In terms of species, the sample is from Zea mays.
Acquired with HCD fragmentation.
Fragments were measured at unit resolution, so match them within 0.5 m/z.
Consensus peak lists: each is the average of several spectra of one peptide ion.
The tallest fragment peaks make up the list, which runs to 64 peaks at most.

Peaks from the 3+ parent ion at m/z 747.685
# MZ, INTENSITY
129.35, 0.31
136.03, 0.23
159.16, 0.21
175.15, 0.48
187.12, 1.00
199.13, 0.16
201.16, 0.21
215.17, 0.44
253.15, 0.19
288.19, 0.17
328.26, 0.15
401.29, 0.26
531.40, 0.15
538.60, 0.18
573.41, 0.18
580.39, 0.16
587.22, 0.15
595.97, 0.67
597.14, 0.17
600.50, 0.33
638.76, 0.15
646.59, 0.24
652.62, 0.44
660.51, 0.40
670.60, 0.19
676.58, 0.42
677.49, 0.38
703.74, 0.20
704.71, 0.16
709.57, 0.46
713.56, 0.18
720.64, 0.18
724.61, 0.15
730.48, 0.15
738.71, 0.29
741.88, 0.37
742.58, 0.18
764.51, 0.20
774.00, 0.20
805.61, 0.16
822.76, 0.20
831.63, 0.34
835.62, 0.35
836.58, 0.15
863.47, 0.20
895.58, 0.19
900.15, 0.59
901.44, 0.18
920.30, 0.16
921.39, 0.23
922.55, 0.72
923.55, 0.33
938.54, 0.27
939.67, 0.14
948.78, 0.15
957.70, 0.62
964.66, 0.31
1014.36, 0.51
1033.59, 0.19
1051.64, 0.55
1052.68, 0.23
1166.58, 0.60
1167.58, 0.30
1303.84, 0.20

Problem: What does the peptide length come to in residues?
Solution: 19 residues long.

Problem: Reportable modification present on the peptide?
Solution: No.

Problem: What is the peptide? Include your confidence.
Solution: DVLDHETQHDESSAFELIR - confident, 99%

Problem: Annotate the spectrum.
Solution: [(175.15, "y1+"), (187.12, "a2+"), (201.16, "y3++"), (215.17, "b2+"), (288.19, "y2+"), (328.26, "b3+"), (401.29, "y3+"), (538.60, "b9++"), (580.39, "b5+"), (595.97, "b10++"), (600.50, "y15+++"), (638.76, "y16+++"), (652.62, "y11++"), (660.51, "b11++"), (676.58, "y17+++"), (677.49, "y5+"), (709.57, "y18+++ or b6+"), (730.48, "y6-H2O+"), (741.88, "parent-H2O+++"), (774.00, "b14-H2O++"), (831.63, "y14++"), (835.62, "y7+"), (836.58, "y7+ isotope"), (900.15, "y15++"), (922.55, "y8+"), (923.55, "y8+ isotope"), (938.54, "b8+"), (939.67, "b8+ isotope"), (957.70, "y16++"), (1014.36, "y17++"), (1051.64, "y9+"), (1052.68, "y9+ isotope"), (1166.58, "y10+"), (1167.58, "y10+ isotope"), (1303.84, "y11+")]